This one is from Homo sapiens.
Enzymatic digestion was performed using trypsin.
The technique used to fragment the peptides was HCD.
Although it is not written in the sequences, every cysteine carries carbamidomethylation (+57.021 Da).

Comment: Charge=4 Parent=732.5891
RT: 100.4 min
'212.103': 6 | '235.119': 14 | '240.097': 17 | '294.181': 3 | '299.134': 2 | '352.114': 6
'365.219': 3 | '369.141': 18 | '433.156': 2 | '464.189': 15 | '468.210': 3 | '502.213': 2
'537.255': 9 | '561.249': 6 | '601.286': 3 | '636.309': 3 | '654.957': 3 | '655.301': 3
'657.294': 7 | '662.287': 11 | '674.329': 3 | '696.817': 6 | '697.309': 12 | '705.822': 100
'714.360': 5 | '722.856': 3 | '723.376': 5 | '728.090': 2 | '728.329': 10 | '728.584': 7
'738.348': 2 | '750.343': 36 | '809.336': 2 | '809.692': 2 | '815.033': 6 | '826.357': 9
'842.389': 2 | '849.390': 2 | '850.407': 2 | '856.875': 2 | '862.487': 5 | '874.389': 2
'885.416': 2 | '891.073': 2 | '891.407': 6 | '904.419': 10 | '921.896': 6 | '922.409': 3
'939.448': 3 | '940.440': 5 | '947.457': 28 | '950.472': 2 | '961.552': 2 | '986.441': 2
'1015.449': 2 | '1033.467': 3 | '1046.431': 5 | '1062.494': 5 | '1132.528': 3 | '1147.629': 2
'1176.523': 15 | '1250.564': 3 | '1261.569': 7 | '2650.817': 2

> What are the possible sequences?
QQEVETELKMWDPHNDPNAQGDAFK 99%

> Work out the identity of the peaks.
internal PN: 212.103
internal PH: 235.119
b2-NH3: 240.097
y2: 294.181
y3: 365.219
b3-NH3: 369.141
internal MWD: 433.156
internal DPHN: 464.189
b4-NH3: 468.210
internal KMWD: 561.249
y12(2+): 657.294
y13-H2O(2+): 696.817
b6-H2O: 697.309
y13(2+): 705.822
p-H2O(4+): 728.090
p-NH3(4+): 728.329
p-NH3(4+)+i: 728.584
y19(3+): 738.348
b12-H2O(2+): 750.343
y21(3+): 815.033
b7-H2O: 826.357
y8: 850.407
y23(3+): 891.073
y23(3+)+i: 891.407
y16(2+): 921.896
b8-H2O: 939.448
b8-NH3: 940.440
y9: 947.457
y18-H2O(2+): 1033.467
y10: 1062.494
y11: 1176.523

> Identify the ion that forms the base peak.
The peak at m/z 705.822 is the ion y13(2+), which here means the last 13 residues (PHNDPNAQGDAFK), charge 2+.